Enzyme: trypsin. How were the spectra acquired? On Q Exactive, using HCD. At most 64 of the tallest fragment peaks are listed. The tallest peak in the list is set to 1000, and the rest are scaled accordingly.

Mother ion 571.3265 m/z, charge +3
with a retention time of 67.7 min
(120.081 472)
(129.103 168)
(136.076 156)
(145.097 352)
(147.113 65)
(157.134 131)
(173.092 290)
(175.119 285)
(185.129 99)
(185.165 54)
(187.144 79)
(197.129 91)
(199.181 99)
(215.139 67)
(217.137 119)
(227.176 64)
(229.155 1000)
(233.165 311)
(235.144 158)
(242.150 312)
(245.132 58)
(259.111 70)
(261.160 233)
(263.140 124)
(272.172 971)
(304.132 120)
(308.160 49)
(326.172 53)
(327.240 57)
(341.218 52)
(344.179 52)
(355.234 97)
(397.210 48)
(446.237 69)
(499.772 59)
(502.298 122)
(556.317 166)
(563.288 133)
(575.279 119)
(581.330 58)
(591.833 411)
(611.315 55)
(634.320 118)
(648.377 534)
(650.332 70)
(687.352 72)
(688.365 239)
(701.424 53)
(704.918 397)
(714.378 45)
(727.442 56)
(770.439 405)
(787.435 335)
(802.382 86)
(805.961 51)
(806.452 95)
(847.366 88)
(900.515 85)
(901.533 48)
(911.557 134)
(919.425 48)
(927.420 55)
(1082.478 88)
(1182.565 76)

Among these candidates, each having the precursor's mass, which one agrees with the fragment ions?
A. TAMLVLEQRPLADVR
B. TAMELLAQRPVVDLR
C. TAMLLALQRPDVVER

TAMLLALQRPDVVER, option C. Tally of matched b and y ions: 7 for A, 7 for B and 12 for C.

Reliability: 99%
Ion assignments: 145.097 = a(2); 173.092 = b(2); 175.119 = y(1); 304.132 = b(3); 499.772 = y(8)^2; 502.298 = y(4); 556.317 = y(9)^2; 591.833 = y(10)^2; 648.377 = y(11)^2; 704.918 = y(12)^2; 714.378 = y(6); 770.439 = y(13)^2; 805.961 = y(14)^2